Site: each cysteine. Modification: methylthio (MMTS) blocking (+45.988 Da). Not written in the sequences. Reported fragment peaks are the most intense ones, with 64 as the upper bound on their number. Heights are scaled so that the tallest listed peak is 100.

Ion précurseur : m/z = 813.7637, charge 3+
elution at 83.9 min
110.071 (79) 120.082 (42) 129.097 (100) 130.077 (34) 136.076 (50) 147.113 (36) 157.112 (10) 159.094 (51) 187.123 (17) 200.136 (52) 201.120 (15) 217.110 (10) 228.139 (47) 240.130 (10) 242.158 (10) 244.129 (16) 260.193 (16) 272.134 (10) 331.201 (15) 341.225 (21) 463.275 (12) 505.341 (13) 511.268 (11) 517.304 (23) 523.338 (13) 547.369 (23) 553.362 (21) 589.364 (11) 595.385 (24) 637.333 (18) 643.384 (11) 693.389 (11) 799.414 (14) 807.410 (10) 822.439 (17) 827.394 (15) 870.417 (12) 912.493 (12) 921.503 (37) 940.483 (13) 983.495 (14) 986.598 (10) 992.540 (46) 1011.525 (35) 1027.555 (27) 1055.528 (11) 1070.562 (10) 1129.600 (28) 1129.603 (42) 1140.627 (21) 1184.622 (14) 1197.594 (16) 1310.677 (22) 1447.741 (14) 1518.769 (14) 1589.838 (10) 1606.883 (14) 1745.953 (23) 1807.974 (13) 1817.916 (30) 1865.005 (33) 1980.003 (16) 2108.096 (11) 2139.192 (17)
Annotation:
| m/z | ion |
|---|---|
| 147.11 | y1 +K |
| 260.19 | y2 +L |
| 693.39 | y6 |
| 822.44 | y7 +E |
| 921.50 | y8 +V |
| 992.54 | y9 +A |
| 1129.60 | y10 +H |
| 827.39 | b9 |
| 940.48 | b10 +L |
| 1011.53 | b11 +A |
| 1197.59 | b12 +W |
| 1310.68 | b13 +L |
| 1447.74 | b14 +H |
| 1518.77 | b15 +A |
| 1817.92 | b18 +VEA |
| 110.07 | Imm-H |
| 136.08 | Imm-Y |
| 159.09 | Imm-W |
Assignment: GASDN[+0.9840]KGPVLAWLHAVEAYQALK
Estimated confidence: strong
Elemental formula: C111H171N29O33; Theoretical neutral mass: 2438.2594 Da; Matched intensity: 37%; Bonds covered: 12 of 22; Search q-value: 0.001; Neutral mass: 2438.269 Da; Residues the ladder does not order: G1-V9, Y19-A21

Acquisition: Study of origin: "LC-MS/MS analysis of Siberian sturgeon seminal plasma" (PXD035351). Sample organism: Acipenser baerii. Proteomic characterisation of seminal plasma from mature male Siberian sturgeon after hormone-induced spermiation, combining gel-free LC-MS/MS with 2DE and blue native/SDS-PAGE. There are no experimental groups; six males were sampled and each sample was acquired over several MS1 scan ranges. Conditions of this sample: material: seminal plasma; treatment: LH-RH injection. The digest was prepared with trypsin. Instrument for these spectra: Orbitrap Exploris 480.